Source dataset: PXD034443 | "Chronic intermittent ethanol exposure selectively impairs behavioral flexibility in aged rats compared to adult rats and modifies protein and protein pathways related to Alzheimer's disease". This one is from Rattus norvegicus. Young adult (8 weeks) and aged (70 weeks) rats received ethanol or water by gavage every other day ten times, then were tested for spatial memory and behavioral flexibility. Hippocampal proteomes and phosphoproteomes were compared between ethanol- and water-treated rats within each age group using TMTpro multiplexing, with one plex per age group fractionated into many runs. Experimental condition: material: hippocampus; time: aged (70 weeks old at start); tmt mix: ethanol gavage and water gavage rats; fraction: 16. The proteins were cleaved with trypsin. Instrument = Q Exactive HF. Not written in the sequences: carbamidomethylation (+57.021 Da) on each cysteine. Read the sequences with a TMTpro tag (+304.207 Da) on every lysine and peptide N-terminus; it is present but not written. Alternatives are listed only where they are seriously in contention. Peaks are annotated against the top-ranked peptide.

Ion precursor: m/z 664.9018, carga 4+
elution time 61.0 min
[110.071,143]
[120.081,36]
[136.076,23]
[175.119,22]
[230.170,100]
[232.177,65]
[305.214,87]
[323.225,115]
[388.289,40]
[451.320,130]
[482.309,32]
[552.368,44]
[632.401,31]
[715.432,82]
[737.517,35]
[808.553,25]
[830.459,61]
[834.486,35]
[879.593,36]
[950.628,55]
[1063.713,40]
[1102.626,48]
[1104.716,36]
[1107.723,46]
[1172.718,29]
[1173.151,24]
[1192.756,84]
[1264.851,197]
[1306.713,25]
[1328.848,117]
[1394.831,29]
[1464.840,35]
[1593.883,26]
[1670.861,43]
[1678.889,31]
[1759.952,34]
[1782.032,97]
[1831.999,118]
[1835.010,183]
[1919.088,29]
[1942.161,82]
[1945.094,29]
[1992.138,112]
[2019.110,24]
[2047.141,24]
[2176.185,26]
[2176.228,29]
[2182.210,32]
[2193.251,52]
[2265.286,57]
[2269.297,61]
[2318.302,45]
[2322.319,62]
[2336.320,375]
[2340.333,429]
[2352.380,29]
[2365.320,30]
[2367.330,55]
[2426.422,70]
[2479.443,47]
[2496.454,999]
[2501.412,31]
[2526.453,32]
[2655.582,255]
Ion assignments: imm(Y) (136.076) | whole tag (305.214) | y1 (451.320) | y2 (552.368) | b7++ (632.401) | y3 (715.432) | b1 (737.517) | b2 (808.553) | y4 (830.459) | b3 (879.593) | b4 (950.628) | b5 (1063.713) | b6 (1192.756) | b8 (1394.831) | y7 (1464.840) | y8 (1593.883) | y11-NH3 (1831.999) | b10 (1942.161)
Top hit: KAAALEAMKDYTK 99%
Molecular formula: C95[13C]28H206N20[15N]8O32S
Monoisotopic mass: 2655.5776 Da
Mass error: +0.2 ppm
Intensity explained: 19%
Protein: Stress-induced-phosphoprotein 1 (Stip1, O35814)
Organism: Rattus norvegicus
Measured neutral mass: 2655.578 Da
Order not shown by the fragments: none